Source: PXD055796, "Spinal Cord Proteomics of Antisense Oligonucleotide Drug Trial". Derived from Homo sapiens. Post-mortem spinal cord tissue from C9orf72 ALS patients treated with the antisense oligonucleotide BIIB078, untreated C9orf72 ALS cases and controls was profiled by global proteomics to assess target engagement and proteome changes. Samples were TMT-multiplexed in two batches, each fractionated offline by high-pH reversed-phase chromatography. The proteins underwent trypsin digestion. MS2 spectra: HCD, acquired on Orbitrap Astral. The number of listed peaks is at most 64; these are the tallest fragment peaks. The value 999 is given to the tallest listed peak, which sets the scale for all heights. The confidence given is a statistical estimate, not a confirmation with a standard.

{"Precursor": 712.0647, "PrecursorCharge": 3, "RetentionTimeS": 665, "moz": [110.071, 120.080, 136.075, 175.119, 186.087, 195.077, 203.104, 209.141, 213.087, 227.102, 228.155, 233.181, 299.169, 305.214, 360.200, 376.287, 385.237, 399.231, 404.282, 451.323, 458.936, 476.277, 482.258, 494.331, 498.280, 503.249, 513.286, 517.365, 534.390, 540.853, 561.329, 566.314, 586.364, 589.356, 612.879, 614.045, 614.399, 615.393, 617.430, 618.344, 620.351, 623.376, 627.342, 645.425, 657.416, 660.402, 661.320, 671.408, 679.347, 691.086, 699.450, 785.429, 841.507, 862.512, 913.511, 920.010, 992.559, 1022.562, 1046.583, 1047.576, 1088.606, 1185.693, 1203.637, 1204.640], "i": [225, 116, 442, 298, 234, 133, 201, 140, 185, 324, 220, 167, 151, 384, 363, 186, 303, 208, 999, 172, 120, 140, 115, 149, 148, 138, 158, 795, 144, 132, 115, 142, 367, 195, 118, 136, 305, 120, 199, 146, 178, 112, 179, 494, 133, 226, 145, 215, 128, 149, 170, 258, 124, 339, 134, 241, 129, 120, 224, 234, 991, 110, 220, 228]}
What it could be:
1) (+304.21)-VIQGQTDPEYLLLGQR | 0.99
Chemical formula: C89[13C]7H157N23[15N]2O29 | Theoretical neutral mass: 2133.1755 Da | Explained intensity: 52% | Bonds covered: 10 of 15 | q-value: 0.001 | Source protein: Spectrin beta chain, erythrocytic (SPTB, P11277) | Residues: 1127-1142 | Taxon: Homo sapiens | Neutral mass: 2133.172 Da | Order taken from the database: G4-T6, P8-E9, G14-Q15
Labelled peaks: y1 at 175.119; y3 at 360.200; y5 at 586.364; y6 at 699.450; y7 at 862.512; y9 at 1088.606; y10 at 1203.637; b1 at 404.282; b2 at 517.365; b3 at 645.425; b7 at 1046.583; a1 at 376.287; a3 at 617.430; internal QG at 186.087; internal DP at 213.087; internal PE at 227.102; internal IQG at 299.169; internal PEYL at 503.249; immonium Y at 136.075; whole tag at 305.214; y10 iso1 at 1204.640